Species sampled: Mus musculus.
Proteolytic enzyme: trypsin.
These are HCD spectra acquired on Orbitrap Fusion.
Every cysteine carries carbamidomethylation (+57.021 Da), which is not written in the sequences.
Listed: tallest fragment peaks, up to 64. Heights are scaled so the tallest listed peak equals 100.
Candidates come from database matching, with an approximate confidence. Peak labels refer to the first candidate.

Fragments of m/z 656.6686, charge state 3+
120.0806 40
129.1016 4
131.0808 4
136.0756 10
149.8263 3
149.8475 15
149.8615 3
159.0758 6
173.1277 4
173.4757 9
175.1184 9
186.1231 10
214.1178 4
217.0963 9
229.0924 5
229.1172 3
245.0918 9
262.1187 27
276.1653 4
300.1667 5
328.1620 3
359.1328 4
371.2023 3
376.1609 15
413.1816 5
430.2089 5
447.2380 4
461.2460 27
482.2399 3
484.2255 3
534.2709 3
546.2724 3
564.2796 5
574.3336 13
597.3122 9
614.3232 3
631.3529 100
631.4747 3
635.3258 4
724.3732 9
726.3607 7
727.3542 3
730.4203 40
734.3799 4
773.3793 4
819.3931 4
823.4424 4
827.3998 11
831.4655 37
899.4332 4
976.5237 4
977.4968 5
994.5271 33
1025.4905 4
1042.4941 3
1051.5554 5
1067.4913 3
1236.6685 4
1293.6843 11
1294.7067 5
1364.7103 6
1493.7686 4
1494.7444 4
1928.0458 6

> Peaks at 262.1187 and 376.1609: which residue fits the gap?
Measured gap 114.0422 versus residue mass 114.0429: a match to asparagine (N).

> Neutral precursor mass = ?
With 1.00728 as the proton mass, (m/z − 1.00728) × 3 = 1966.984 Da.

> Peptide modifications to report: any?
Yes. The peptide carries the following: a diglycine remnant of ubiquitin on K8.

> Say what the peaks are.
175.12: y1
276.17: y2
461.25: y4
574.33: y5
631.35: y6
730.42: y7
831.47: y8
994.53: y9
1236.67: y10
1293.68: y11
1364.71: y12
1493.77: y13
262.12: b2
376.16: b3
614.32: y6-NH3
976.52: y9-H2O
977.50: y9-NH3
245.09: b2-NH3
359.13: b3-NH3
186.12: int. NV-CO
214.12: int. NV
229.09: int. NN
229.12: int. VE
300.17: int. GK[GG]
328.16: int. NNV
371.20: int. AGK[GG]
564.28: int. GK[GG]YT
120.08: immonium F
136.08: immonium Y

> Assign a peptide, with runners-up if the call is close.
1. FNNVEAGK[GG]YTVGLGQTR | 99%

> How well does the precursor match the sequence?
A theoretical m/z of 656.6693 puts the error at -1.1 ppm.

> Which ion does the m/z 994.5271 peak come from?
Ion: y9. m/z: 994.5271. Corresponds to the last 9 residues (YTVGLGQTR), charge 1+.